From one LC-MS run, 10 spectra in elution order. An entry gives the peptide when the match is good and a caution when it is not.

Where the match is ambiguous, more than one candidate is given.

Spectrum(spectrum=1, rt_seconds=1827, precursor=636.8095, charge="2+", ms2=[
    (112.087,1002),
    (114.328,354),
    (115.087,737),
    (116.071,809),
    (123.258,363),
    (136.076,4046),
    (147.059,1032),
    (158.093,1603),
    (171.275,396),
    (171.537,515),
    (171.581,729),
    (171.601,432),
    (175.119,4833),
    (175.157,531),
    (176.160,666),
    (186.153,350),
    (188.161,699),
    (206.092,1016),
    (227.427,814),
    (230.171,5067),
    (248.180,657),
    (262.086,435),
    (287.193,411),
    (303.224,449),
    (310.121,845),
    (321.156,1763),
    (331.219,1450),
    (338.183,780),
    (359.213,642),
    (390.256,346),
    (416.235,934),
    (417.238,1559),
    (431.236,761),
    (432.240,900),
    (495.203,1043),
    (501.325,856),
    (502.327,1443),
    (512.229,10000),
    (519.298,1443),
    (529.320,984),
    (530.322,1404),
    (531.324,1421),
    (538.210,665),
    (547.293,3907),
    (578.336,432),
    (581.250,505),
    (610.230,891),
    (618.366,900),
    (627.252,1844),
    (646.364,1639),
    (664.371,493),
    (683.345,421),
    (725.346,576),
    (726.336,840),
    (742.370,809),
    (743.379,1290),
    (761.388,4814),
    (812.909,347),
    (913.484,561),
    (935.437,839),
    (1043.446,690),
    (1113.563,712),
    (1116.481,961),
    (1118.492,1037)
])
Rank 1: [+229.1629]-TSEVN[+0.9840]C[+71.0371]YR - 90%
Fragment ions:
175.119 y1
338.183 y2
512.229 y3
627.252 y4
331.219 b1
547.293 b3
646.364 b4
761.388 b5
935.437 b6
158.093 y1-NH3
321.156 y2-NH3
495.203 y3-NH3
610.230 y4-NH3
743.379 b5-H2O
303.224 a1
390.256 a2
519.298 a3
618.366 a4
112.087 immonium R-NH3
136.076 immonium Y
230.171 intact tag

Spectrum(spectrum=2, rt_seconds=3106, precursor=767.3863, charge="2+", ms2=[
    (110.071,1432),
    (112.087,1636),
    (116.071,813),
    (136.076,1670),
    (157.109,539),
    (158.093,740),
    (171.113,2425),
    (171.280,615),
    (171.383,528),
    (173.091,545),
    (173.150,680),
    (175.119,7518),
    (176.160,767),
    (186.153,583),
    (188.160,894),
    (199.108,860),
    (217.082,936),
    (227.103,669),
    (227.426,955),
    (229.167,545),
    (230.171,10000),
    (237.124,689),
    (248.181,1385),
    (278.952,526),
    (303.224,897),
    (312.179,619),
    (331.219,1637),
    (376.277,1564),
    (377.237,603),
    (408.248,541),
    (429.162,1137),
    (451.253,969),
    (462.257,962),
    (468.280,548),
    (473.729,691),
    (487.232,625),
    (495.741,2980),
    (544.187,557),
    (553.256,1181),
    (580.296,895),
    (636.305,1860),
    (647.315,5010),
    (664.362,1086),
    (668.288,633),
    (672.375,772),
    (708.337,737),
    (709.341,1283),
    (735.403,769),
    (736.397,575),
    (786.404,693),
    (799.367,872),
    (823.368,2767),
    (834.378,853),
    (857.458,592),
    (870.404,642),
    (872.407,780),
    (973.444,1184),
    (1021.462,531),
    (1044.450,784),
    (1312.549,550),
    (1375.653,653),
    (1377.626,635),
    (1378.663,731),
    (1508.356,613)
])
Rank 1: [+229.1629]-TMC[+71.0371]YAC[+71.0371]NK[+229.1629] - 90%
Fragment ions:
376.277 y1
664.362 y3
735.403 y4
331.219 b1
462.257 b2
636.305 b3
799.367 b4
870.404 b5
1044.450 b6
303.224 a1
136.076 immonium Y
230.171 intact tag

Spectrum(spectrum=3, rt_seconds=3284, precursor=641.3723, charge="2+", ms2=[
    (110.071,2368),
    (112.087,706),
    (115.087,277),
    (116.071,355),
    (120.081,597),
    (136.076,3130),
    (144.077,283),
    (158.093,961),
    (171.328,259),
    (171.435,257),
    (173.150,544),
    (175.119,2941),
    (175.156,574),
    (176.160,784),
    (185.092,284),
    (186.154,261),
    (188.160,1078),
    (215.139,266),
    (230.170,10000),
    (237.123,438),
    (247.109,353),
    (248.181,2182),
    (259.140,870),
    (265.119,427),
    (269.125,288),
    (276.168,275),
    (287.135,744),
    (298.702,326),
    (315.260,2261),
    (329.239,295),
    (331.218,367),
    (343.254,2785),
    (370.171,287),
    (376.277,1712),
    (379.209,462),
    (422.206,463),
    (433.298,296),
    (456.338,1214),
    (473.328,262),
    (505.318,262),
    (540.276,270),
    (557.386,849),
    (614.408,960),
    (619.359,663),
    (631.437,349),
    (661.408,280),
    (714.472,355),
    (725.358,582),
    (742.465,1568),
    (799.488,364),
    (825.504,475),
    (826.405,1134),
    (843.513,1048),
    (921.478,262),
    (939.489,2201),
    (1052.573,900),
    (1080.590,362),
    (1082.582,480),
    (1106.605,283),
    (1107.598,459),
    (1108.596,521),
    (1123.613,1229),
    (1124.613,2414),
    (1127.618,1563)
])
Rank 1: [+229.1629]-IITGQTYTR - 99%
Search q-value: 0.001
Fragment ions:
175.119 y1
276.168 y2
540.276 y4
725.358 y6
826.405 y7
939.489 y8
343.254 b1
456.338 b2
557.386 b3
614.408 b4
742.465 b5
843.513 b6
158.093 y1-NH3
259.140 y2-NH3
422.206 y3-NH3
921.478 y8-H2O
825.504 b6-H2O
315.260 a1
714.472 a5
269.125 TGQ-H2O internal
287.135 TGQ internal
112.087 immonium R-NH3
136.076 immonium Y
230.170 intact tag

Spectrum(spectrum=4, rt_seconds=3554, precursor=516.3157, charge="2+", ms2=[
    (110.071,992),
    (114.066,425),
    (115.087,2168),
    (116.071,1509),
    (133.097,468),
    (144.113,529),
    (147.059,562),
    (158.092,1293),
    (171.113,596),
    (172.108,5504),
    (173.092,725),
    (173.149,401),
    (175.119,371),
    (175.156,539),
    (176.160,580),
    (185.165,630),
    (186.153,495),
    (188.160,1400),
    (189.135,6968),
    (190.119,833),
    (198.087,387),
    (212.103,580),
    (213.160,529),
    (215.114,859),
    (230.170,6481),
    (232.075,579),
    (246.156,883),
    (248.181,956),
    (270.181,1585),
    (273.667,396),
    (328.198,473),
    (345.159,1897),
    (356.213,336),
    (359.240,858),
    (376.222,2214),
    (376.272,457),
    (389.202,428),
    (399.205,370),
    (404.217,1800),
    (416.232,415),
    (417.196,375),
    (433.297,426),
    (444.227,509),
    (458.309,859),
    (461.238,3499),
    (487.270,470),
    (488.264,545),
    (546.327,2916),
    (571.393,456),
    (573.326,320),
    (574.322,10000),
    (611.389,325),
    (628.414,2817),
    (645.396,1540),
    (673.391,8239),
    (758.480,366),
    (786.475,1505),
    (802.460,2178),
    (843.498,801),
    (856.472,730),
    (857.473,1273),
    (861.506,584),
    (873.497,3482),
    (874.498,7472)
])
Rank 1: [+229.1629]-C[+71.0371]GLVIGR[+14.0157] - 40%
Fragment ions:
189.135 y1
246.156 y2
359.240 y3
458.309 y4
571.393 y5
628.414 y6
404.217 b1
461.238 b2
574.322 b3
673.391 b4
786.475 b5
843.498 b6
172.108 y1-NH3
611.389 y6-NH3
376.222 a1
546.327 a3
645.396 a4
758.480 a5
171.113 GL internal
185.165 LV-CO internal
213.160 LV internal
270.181 GLV internal
230.170 intact tag

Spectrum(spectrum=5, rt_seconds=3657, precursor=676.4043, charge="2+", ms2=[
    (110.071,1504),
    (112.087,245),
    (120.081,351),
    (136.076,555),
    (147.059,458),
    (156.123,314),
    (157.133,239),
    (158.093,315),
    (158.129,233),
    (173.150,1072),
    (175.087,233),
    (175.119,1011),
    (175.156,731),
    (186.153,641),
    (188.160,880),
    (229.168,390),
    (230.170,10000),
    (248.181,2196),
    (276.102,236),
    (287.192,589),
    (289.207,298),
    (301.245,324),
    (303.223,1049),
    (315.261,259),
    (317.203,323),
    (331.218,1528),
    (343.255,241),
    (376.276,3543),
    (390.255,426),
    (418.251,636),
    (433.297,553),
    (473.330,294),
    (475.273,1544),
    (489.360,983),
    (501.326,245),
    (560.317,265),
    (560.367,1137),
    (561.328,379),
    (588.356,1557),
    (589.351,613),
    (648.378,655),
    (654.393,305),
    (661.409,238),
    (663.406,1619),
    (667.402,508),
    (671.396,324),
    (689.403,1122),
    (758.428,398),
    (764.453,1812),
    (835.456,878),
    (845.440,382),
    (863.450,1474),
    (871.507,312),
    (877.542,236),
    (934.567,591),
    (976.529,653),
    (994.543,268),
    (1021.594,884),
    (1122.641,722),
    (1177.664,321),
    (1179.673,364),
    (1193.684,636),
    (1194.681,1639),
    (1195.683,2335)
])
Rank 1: [+229.1629]-TSGITC[+71.0371]IK[+229.1629] - 90%
Fragment ions:
376.276 y1
489.360 y2
663.406 y3
764.453 y4
877.542 y5
934.567 y6
1021.594 y7
331.218 b1
418.251 b2
475.273 b3
588.356 b4
689.403 b5
863.450 b6
976.529 b7
671.396 b5-H2O
845.440 b6-H2O
303.223 a1
390.255 a2
661.409 a5
835.456 a6
667.402 parent-H2O(2+)
230.170 intact tag

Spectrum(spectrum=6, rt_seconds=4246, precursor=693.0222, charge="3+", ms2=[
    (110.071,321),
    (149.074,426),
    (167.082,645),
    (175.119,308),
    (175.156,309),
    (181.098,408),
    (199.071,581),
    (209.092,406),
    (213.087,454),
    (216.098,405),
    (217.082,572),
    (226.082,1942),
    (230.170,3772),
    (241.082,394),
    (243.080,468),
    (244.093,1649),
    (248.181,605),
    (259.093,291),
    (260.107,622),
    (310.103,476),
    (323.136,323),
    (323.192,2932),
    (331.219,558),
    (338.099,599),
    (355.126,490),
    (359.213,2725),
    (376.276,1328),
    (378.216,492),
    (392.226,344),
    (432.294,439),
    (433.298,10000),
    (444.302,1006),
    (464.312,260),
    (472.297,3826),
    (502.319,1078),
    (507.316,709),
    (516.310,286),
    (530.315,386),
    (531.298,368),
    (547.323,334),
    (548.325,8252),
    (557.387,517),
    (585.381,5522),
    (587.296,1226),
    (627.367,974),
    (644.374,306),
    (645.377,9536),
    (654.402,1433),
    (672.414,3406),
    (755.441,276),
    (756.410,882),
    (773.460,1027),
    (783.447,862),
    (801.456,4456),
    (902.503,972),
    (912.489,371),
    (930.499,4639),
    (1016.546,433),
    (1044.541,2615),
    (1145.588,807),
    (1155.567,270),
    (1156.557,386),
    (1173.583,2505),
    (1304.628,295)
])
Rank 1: [+229.1629]-EILSEENEMQPN[+0.9840]GK[+229.1629] - 99%
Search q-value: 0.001
Fragment ions:
376.276 y1
433.298 y2
548.325 y3
645.377 y4
323.192 y4(2+)
359.213 b1
472.297 b2
585.381 b3
672.414 b4
801.456 b5
930.499 b6
1044.541 b7
1173.583 b8
1304.628 b9
530.315 y3-H2O
531.298 y3-NH3
627.367 y4-H2O
756.410 y5-NH3
654.402 b4-H2O
783.447 b5-H2O
912.489 b6-H2O
1155.567 b8-H2O
1156.557 b8-NH3
331.219 a1
444.302 a2
557.387 a3
773.460 a5
902.503 a6
1016.546 a7
1145.588 a8
199.071 SE-H2O internal
213.087 PN[+0.9840] internal
216.098 EN-CO internal
217.082 SE internal
226.082 EN-H2O internal
241.082 EE-H2O internal
244.093 EN internal
259.093 EE internal
260.107 MQ internal
230.170 intact tag

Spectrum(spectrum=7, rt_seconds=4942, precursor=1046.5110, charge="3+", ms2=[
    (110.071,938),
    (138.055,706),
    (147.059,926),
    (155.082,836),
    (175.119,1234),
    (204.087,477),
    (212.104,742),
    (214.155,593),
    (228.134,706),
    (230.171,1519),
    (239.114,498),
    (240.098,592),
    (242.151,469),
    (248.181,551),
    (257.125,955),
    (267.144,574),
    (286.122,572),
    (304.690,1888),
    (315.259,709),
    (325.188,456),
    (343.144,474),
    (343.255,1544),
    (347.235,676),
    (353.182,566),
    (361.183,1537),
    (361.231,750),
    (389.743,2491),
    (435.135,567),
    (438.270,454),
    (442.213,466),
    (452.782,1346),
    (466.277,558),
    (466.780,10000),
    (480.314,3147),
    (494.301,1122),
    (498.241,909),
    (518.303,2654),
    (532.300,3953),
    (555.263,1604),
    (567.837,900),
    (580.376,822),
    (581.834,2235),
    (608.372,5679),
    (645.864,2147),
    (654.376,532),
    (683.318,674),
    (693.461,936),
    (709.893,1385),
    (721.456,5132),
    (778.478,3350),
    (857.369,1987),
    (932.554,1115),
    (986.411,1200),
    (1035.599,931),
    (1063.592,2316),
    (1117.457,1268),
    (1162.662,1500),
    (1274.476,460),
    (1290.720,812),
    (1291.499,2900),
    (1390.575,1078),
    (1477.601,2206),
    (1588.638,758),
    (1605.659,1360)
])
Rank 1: [+229.1629]-IHQIGPGMVQQIQSVC[+71.0371]MEC[+71.0371]QGHGER as its M+1 isotope - 90%
Fragment ions:
175.119 y1
361.183 y3
498.241 y4
555.263 y5
683.318 y6
857.369 y7
986.411 y8
1117.457 y9
1291.499 y10
1390.575 y11
1477.601 y12
1605.659 y13
343.255 b1
480.314 b2
608.372 b3
304.690 b3(2+)
721.456 b4
361.231 b4(2+)
778.478 b5
389.743 b5(2+)
438.270 b6(2+)
932.554 b7
466.780 b7(2+)
1063.592 b8
532.300 b8(2+)
1162.662 b9
581.834 b9(2+)
1290.720 b10
645.864 b10(2+)
709.893 b11(2+)
1274.476 y10-NH3
1588.638 y13-NH3
315.259 a1
580.376 a3
693.461 a4
1035.599 a8
155.082 GP internal
212.104 GPG internal
214.155 QI-CO internal
228.134 VQ internal
242.151 QI internal
257.125 QQ internal
286.122 PGM internal
325.188 IGPG internal
343.144 GPGM internal
435.135 C[+71.0371]ME internal
110.071 immonium H
230.171 intact tag

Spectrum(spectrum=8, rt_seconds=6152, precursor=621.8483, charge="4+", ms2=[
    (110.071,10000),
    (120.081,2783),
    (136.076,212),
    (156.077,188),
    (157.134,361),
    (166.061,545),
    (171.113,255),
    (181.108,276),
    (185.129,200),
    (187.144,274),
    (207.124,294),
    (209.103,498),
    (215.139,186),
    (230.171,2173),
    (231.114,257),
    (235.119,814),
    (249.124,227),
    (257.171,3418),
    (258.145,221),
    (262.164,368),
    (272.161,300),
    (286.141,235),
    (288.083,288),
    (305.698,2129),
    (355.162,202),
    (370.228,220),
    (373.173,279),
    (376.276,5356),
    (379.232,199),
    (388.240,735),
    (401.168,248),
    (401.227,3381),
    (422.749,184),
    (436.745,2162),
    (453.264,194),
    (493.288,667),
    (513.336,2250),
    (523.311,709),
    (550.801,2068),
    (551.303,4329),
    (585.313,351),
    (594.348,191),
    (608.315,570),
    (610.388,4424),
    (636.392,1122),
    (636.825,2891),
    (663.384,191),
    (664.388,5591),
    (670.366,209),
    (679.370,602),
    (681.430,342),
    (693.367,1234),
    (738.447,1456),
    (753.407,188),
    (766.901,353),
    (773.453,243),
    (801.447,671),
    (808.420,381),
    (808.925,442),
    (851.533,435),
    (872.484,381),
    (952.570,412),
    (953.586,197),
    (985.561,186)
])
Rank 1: [+229.1629]-GTYIHALDN[+0.9840]GLFTLGAPHK[+229.1629] - 99%
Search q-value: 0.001
Fragment ions:
376.276 y1
513.336 y2
257.171 y2(2+)
610.388 y3
305.698 y3(2+)
681.430 y4
738.447 y5
851.533 y6
388.240 b2
551.303 b3
664.388 b4
801.447 b5
401.227 b5(2+)
872.484 b6
436.745 b6(2+)
985.561 b7
493.288 b7(2+)
550.801 b8(2+)
608.315 b9(2+)
636.825 b10(2+)
693.367 b11(2+)
766.901 b12(2+)
370.228 b2-H2O
808.420 b13-H2O(2+)
523.311 a3
636.392 a4
773.453 a5
157.134 AL-CO internal
171.113 GL internal
181.108 HA-CO internal
185.129 AL internal
187.144 TL-CO internal
207.124 PH-CO internal
209.103 HA internal
215.139 TL internal
231.114 FT-H2O internal
235.119 PH internal
249.124 FT internal
272.161 TLG internal
286.141 N[+0.9840]GL internal
288.083 DN[+0.9840]G internal
401.168 LDN[+0.9840]G internal
110.071 immonium H
120.081 immonium F
136.076 immonium Y
230.171 intact tag
808.925 b13-H2O(2+) M+1

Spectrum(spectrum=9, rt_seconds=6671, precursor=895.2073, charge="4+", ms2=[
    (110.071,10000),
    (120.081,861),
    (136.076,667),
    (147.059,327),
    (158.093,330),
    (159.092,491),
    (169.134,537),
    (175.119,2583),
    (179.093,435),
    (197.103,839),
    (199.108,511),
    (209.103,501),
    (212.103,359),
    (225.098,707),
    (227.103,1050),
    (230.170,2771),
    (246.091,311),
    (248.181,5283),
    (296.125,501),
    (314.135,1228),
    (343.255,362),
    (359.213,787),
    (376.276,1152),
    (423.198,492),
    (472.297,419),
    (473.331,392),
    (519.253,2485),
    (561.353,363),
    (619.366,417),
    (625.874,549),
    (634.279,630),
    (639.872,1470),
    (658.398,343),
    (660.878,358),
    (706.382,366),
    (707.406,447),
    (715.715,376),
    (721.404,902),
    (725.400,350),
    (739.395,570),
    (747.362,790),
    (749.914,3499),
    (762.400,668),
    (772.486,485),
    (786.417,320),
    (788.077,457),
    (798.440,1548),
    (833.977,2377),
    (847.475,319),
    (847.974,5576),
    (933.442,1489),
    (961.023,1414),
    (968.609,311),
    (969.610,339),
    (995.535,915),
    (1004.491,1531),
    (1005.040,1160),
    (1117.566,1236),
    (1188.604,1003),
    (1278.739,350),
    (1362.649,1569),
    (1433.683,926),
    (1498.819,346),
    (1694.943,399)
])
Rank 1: [+229.1629]-AREIFTSLEYGPVPESHAC[+71.0371]ALAWLDTQDR as its M+2 isotope - 90%
Fragment ions:
175.119 y1
519.253 y4
634.279 y5
747.362 y6
933.442 y7
1117.566 y9
1188.604 y10
1362.649 y11
1433.683 y12
158.093 y1-NH3
296.125 PES-H2O internal
314.135 PES internal
110.071 immonium H
120.081 immonium F
136.076 immonium Y
159.092 immonium W
230.170 intact tag

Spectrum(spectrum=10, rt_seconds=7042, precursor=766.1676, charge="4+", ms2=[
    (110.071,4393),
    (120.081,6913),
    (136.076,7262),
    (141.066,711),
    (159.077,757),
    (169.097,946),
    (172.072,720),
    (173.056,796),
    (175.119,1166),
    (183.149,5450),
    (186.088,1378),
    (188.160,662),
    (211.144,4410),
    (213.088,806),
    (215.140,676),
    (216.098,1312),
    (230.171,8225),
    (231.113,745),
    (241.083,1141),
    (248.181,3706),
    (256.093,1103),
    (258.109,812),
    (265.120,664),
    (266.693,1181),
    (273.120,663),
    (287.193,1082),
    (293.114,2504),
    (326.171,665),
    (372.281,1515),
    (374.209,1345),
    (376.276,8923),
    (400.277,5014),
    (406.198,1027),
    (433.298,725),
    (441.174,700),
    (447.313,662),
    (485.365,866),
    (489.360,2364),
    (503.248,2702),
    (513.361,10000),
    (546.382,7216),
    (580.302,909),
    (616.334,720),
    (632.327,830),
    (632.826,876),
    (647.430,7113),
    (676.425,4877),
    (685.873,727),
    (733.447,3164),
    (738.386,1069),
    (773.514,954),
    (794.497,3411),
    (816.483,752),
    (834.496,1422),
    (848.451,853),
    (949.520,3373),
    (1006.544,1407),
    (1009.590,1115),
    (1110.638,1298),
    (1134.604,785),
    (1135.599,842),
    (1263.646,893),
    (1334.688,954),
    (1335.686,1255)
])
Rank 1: [+229.1629]-GIIYGTDGQEAPIYELTSQFTGLK[+229.1629] as its M+2 isotope - 99%
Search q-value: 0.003
Fragment ions:
376.276 y1
489.360 y2
546.382 y3
647.430 y4
794.497 y5
1009.590 y7
1110.638 y8
287.193 b1
400.277 b2
513.361 b3
676.425 b4
733.447 b5
834.496 b6
949.520 b7
1006.544 b8
1134.604 b9
1263.646 b10
1334.688 b11
816.483 b6-H2O
372.281 a2
485.365 a3
141.066 GT-H2O internal
159.077 GT internal
169.097 AP internal
173.056 DG internal
183.149 PI-CO internal
186.088 GQ internal
211.144 PI internal
215.140 LT internal
216.098 SQ internal
258.109 QE internal
265.120 YE-CO internal
293.114 YE internal
374.209 PIY internal
406.198 IYE internal
503.248 PIYE internal
616.334 PIYEL internal
120.081 immonium F
136.076 immonium Y
230.171 intact tag
1135.599 b9 M+1
1335.686 b11 M+1

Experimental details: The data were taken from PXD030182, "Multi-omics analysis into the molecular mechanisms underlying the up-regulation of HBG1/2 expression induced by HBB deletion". Sampled organism(s): Homo sapiens. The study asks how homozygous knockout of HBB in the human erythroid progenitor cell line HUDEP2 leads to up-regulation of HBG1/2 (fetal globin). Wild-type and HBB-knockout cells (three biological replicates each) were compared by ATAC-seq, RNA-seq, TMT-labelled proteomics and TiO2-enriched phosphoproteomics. Experimental condition: strain: HUDEP2; material: cells; mixed conditions: wild type and HBB knockout. The digest was prepared with trypsin. Spectra from LTQ Orbitrap, fragmentation method HCD.